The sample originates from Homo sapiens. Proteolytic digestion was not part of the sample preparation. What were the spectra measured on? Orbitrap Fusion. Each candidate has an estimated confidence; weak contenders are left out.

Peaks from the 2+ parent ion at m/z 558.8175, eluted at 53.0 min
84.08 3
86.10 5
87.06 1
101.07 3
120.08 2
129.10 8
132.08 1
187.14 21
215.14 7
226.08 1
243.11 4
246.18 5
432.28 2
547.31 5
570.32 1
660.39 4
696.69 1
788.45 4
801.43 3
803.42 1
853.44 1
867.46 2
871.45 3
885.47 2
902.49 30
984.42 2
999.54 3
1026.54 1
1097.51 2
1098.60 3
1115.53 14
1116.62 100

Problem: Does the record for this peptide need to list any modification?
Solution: None to report.

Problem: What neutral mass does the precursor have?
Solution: In daltons, 1115.620, from (m/z − 1.00728) × 2.

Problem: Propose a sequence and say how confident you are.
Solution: TLNQIDSVKV
How sure: very high, 99%

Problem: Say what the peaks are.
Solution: 84.08 -> imm(K-NH3), 86.10 -> imm(L/I), 87.06 -> imm(N), 101.07 -> imm(Q), 187.14 -> a2+, 215.14 -> b2+, 246.18 -> y2+, 432.28 -> y4+, 547.31 -> y5+, 570.32 -> b5+, 660.39 -> y6+, 788.45 -> y7+, 853.44 -> b8-H2O+, 871.45 -> b8+, 885.47 -> y8-NH3+, 902.49 -> y8+, 999.54 -> b9+, 1116.62 -> prec+

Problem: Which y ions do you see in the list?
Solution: y2, y4, y5, y6, y7 and y8.